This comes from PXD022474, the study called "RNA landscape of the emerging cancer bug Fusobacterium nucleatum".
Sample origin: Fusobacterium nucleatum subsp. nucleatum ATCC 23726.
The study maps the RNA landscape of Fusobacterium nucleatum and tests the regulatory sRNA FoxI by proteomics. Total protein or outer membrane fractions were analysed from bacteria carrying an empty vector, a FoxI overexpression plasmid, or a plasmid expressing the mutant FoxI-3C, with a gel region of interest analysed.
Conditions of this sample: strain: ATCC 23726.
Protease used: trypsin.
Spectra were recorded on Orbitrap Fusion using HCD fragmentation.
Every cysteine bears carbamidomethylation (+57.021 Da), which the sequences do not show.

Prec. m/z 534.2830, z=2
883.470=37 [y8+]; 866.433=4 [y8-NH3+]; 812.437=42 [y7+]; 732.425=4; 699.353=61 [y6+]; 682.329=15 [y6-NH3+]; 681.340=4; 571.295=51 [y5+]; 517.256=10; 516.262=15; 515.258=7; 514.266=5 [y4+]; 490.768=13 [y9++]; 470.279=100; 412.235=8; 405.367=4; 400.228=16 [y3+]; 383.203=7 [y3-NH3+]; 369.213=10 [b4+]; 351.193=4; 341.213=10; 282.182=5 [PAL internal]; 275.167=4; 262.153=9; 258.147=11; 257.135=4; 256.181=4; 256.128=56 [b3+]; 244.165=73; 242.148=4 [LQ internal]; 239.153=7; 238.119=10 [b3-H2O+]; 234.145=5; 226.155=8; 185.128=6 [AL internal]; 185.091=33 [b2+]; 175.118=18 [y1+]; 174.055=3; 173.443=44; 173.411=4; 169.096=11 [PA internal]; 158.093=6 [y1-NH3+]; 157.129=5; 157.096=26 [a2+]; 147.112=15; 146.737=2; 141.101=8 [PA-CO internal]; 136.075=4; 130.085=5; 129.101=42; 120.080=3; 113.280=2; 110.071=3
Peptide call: SPALQGNPQR
Estimated confidence: 99%
Mods: none
Molecular formula: C44H74N16O15
Theoretical neutral mass: 1066.5520 Da
Precursor mass error: -0.5 ppm
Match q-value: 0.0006
Protein: Small ribosomal subunit protein uS12 (rpsL, Q8RIL9)
Residues: 21-30
Protein's organism: Fusobacterium nucleatum
Observed mass: 1066.551 Da
Order not shown by the fragments: P8-Q9